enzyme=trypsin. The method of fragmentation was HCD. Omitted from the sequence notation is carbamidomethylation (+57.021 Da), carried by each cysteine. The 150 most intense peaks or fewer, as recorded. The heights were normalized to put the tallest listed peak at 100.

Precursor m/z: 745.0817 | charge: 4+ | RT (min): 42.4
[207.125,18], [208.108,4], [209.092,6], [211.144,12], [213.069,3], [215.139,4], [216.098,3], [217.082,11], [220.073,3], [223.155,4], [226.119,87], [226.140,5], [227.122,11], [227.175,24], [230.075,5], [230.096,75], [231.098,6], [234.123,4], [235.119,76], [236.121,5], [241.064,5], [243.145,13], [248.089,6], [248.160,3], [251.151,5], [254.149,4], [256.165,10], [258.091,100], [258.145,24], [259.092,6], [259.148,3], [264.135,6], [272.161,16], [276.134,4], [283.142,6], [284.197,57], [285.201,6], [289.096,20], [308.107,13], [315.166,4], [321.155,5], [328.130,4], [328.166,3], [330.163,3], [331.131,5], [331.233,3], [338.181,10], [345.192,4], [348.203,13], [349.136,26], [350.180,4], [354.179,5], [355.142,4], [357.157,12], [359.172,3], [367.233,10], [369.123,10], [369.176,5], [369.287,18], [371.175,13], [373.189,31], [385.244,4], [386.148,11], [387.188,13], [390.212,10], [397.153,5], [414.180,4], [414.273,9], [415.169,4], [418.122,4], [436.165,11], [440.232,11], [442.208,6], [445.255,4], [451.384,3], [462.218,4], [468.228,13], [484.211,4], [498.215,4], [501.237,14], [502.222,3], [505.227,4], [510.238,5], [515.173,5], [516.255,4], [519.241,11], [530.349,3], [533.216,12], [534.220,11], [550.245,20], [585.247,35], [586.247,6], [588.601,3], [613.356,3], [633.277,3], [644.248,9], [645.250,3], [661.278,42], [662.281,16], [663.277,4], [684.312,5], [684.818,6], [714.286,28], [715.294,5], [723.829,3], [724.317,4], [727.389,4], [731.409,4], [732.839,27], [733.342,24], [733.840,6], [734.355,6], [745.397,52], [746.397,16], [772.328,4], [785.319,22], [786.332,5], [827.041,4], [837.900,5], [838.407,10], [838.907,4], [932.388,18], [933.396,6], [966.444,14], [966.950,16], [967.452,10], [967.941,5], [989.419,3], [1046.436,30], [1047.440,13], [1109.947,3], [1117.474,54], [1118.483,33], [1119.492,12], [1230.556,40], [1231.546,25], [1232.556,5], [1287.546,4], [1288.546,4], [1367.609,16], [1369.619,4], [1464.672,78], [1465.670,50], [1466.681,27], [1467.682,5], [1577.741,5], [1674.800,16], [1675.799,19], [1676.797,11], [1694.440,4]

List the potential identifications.
#1 GAPQFCQPCPCPLPHLANFAESCYR: 99%

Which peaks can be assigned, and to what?
207.125 = internal-PH-CO, 208.108 = b3-H2O, 211.144 = internal-PL, 217.082 = internal-ES, 223.155 = internal-HL-CO, 226.119 = b3, 227.122 = b3+i, 230.096 = internal-PC-CO, 231.098 = internal-PC-CO+i, 235.119 = internal-PH, 236.121 = internal-PH+i, 251.151 = internal-HL, 258.091 = internal-PC, 259.092 = internal-PC+i, 276.134 = internal-QF, 289.096 = internal-CQ, 308.107 = internal-FC, 321.155 = y2-NH3, 338.181 = y2, 348.203 = internal-LPH, 349.136 = y5-NH3^2, 354.179 = b4, 355.142 = internal-PCP, 371.175 = internal-CPL, 373.189 = internal-PQF, 386.148 = internal-CQP, 418.122 = internal-CPC, 436.165 = internal-QFC, 445.255 = internal-PLPH, 468.228 = internal-PCPL, 484.211 = b5-NH3, 498.215 = y3, 501.237 = b5, 515.173 = internal-PCPC, 533.216 = internal-PQFC, 550.245 = y9-H2O^2, 585.247 = y4, 586.247 = y4+i, 633.277 = a6, 644.248 = b6-NH3, 645.250 = b6-NH3+i, 661.278 = b6, 662.281 = b6+i, 684.312 = y11^2, 684.818 = y11^2+i, 714.286 = y5, 715.294 = y5+i, 723.829 = y12-H2O^2, 724.317 = y12-NH3^2, 732.839 = y12^2, 733.342 = y12^2+i, 733.840 = y12^2+2i, 785.319 = y6, 837.900 = y14^2, 838.407 = y14^2+i, 838.907 = y14^2+2i, 932.388 = y7, 933.396 = y7+i, 966.444 = b17^2, 966.950 = b17^2+i, 967.452 = b17^2+2i, 1046.436 = b9, 1047.440 = b9+i, 1117.474 = y9, 1118.483 = y9+i, 1119.492 = y9+2i, 1230.556 = y10, 1367.609 = y11, 1464.672 = y12, 1465.670 = y12+i, 1466.681 = y12+2i, 1467.682 = y12+3i, 1577.741 = y13, 1674.800 = y14, 1675.799 = y14+i, 1676.797 = y14+2i

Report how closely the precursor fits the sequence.
The deviation from the calculated m/z of 745.0805 is +1.6 ppm.

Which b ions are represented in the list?
b3, b4, b5, b6, b9 and b17.